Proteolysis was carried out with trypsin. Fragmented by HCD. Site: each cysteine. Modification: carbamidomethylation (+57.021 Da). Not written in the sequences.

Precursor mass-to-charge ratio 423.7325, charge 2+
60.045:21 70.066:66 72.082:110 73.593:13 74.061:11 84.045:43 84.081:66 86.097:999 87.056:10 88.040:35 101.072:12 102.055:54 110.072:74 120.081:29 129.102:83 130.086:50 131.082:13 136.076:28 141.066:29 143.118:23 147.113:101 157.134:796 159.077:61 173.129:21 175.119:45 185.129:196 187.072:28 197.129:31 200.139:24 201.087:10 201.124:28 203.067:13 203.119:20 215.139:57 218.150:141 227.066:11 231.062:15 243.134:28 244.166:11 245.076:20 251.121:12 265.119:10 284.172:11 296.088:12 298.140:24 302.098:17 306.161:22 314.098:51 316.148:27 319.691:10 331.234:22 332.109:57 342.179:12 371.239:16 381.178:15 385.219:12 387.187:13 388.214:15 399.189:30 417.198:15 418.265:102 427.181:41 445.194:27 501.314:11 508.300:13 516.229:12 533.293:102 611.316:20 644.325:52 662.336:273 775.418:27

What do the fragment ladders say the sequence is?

From precursor m/z 423.7325 and charge 2+, the neutral mass comes to 845.450 Da.

y series (read from the C-terminus; start 19.018, water plus a proton):
y1 147.113: +128.095 = K
y2 218.150: +71.037 = A
y3 331.234: +113.084 = L/I
y4 418.265: +87.031 = S
y5 533.293: +115.028 = D
y6 662.336: +129.043 = E
y7 775.418: +113.082 = L/I
Gap between the last y ion and the whole peptide (MH+): 71.04 = A

b ladder, read from the N-terminal end, beginning with a proton (1.007):
b2 185.129: +184.122 = possibly A + L/I
b(n) 516.229: +331.100 = an unread stretch
Remaining mass between the last b ion and MH+ - H2O: 312.22 = maybe R + R

Answer: the peptide is ALEDSLAK, with calculated mass 845.449 Da. The ladders do not distinguish L from I.

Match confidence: confident
Interpreted peaks:
mz,ion
60.045,immonium S
84.045,immonium E-H2O
84.081,immonium K-NH3
86.097,immonium L/I
88.040,immonium D
102.055,immonium E
129.102,y1-H2O
130.086,y1-NH3
147.113,y1
157.134,a2
185.129,b2
200.139,y2-H2O
201.124,y2-NH3
203.067,internal DS
215.139,internal LE-CO
218.150,y2
227.066,internal ED-H2O
243.134,internal LE
245.076,internal ED
298.140,internal DSL-H2O
314.098,internal EDS-H2O
316.148,internal DSL
331.234,y3
332.109,internal EDS
387.187,internal DSLA
388.214,y7++
418.265,y4
445.194,internal LEDS
516.229,b5
533.293,y5
644.325,y6-H2O
662.336,y6
775.418,y7